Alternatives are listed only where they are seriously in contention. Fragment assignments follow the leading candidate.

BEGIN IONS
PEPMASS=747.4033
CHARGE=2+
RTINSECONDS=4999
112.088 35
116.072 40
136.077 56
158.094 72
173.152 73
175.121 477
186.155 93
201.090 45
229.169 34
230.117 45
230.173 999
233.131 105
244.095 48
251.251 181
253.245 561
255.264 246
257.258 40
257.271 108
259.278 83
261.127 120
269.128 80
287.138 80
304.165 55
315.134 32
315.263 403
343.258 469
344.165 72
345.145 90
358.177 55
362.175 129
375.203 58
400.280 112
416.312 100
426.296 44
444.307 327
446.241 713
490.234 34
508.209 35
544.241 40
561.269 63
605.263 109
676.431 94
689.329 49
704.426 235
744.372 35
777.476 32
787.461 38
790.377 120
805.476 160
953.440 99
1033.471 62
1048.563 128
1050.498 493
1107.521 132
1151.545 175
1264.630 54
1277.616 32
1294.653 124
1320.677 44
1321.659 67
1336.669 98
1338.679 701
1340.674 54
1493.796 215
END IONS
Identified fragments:
175.121 y1
304.165 y2
375.203 y3
446.241 y4
561.269 y5
689.329 y6
790.377 y7
953.440 y8
1050.498 y9
1151.545 y10
343.258 b1
444.307 b2
704.426 b4
805.476 b5
1048.563 b7
158.094 y1-NH3
287.138 y2-NH3
358.177 y3-NH3
544.241 y5-NH3
1033.471 y9-NH3
426.296 b2-H2O
787.461 b5-H2O
315.263 a1
416.312 a2
676.431 a4
777.476 a5
1493.796 precursor
201.090 int(AE)
230.117 int(TQ)
233.131 int(PY-CO)
244.095 int(QD)
261.127 int(PY)
315.134 int(QDA)
344.165 int(TPY-H2O)
345.145 int(TQD)
362.175 int(TPY)
490.234 int(PYTQ)
508.209 int(YTQD)
605.263 int(PYTQD)
112.088 Imm-R-NH3
136.077 Imm-Y
230.173 tag ion
ID: [+229.1629]-LTPYTQDAAER
Chance of being right: 0.90
Chemical formula: C62[13C]4H105N16[15N]O22; Precursor error: +13.1 ppm; Matched intensity: 69%; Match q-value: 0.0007; Protein match: Apolipoprotein Ea (A0A3Q2CTE1); Location: 95-105; Species: Cyprinodon variegatus; Order not shown by the fragments: none

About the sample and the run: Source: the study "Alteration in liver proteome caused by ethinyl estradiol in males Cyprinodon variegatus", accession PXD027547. Sample origin: Cyprinodon variegatus. Recorded for this sample: run type: fraction series; material: liver; sex: male; TMT mix: 5 ethinyl estradiol 100 ng/L pools and 5 solvent control (DMSO) pools; time: 7 days exposure. Proteins were digested with trypsin. MS/MS acquired on LTQ Orbitrap Elite.